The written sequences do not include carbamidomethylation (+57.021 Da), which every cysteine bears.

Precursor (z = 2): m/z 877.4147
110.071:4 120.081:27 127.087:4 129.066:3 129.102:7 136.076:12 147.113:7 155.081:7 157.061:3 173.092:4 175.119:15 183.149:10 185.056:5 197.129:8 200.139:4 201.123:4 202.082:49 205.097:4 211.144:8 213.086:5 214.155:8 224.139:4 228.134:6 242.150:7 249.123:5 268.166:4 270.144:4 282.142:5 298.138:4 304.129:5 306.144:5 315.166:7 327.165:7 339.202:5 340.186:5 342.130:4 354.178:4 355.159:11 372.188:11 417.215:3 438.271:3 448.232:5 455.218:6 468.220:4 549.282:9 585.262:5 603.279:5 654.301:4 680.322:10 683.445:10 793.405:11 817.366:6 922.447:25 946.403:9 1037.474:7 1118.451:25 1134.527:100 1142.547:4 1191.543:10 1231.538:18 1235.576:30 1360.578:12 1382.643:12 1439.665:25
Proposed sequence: SNLGFTPDELMTCIR
Confidence: 0.99
Other possibilities: none in contention
Chemical formula: C74H120N20O25S2
Calculated mass: 1752.8175 Da
Precursor mass error: -1.5 ppm
Explained intensity: 61%
Bond coverage: 12 of 14
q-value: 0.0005
Measured neutral mass: 1752.815 Da
Peak labels:
110.071 4 none
120.081 27 F immonium
127.087 4 none
129.066 3 none
129.102 7 none
136.076 12 none
147.113 7 none
155.081 7 none
157.061 3 none
173.092 4 none
175.119 15 y1
183.149 10 none
185.056 5 b2-17
197.129 8 none
200.139 4 internal NL-28
201.123 4 none
202.082 49 b2
205.097 4 internal GF
211.144 8 none
213.086 5 internal PD
214.155 8 none
224.139 4 none
228.134 6 internal NL
242.150 7 none
249.123 5 internal FT
268.166 4 none
270.144 4 none
282.142 5 none
298.138 4 b3-17
304.129 5 none
306.144 5 internal GFT
315.166 7 b3
327.165 7 none
339.202 5 none
340.186 5 none
342.130 4 internal PDE
354.178 4 b4-18
355.159 11 b4-17
372.188 11 b4
417.215 3 none
438.271 3 none
448.232 5 y3
455.218 6 none
468.220 4 none
549.282 9 y4
585.262 5 none
603.279 5 b6-17
654.301 4 none
680.322 10 y5
683.445 10 none
793.405 11 y6
817.366 6 none
922.447 25 y7
946.403 9 none
1037.474 7 y8
1118.451 25 none
1134.527 100 y9
1142.547 4 none
1191.543 10 none
1231.538 18 none
1235.576 30 y10
1360.578 12 none
1382.643 12 y11
1439.665 25 y12

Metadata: Organisms in this study: Spodoptera frugiperda and Trichoplusia ni. The sample: strain: Sf21; material: cells; extract: tryptic peptides, high pH reversed-phase prefractionated; method: MaxQuant Andromeda peak list, HCD FTMS. Enzymatic digestion was performed using trypsin. Charge deconvolution was applied to those fragments whose charge was readable.